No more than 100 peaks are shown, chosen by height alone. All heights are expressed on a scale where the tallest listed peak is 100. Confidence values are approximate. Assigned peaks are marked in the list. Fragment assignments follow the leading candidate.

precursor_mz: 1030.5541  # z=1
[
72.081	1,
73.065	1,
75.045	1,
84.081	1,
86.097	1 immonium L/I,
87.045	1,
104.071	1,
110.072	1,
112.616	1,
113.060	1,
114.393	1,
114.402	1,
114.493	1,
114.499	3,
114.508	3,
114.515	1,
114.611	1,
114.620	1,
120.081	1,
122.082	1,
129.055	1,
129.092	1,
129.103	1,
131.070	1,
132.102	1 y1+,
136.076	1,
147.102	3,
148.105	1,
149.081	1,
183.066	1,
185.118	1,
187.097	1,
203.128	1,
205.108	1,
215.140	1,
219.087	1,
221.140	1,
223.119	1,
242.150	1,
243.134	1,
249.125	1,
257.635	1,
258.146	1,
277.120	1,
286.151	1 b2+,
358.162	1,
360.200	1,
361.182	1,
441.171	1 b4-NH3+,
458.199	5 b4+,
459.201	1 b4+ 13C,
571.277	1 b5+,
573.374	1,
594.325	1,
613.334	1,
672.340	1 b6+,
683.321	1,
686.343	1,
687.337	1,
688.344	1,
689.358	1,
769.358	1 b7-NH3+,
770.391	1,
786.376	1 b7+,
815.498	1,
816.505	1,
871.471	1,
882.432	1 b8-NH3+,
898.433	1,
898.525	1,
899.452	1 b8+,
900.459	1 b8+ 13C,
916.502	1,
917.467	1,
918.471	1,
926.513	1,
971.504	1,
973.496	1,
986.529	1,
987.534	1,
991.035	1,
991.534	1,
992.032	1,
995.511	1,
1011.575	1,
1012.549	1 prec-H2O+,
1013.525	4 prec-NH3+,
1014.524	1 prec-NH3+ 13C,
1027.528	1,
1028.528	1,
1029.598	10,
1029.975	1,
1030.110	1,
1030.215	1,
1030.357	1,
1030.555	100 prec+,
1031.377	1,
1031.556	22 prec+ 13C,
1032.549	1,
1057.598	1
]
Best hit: REGDLTNLL - 0.99
Modified residues: none; Molecular formula: C43H75N13O16; Theoretical neutral mass: 1029.5455 Da; Precursor error: +1.3 ppm; Intensity explained: 76%; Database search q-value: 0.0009; Protein match: Fanconi anemia group I protein (FANCI, Q9NVI1); Protein positions: 25-33; Protein's organism: Homo sapiens

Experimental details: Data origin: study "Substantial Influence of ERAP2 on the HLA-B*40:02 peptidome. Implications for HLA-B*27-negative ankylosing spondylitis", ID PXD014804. The sample is from Homo sapiens. Experimental condition: strain: HMy2.C1R transfected with HLA-B*40:02; material: B lymphoblastoid cells; extract: HLA class I-bound peptides (W6/32 immunoaffinity, acid elution). No enzymatic digestion preceded the measurement of these peptides. Acquisition details: instrument Q Exactive, fragmentation HCD.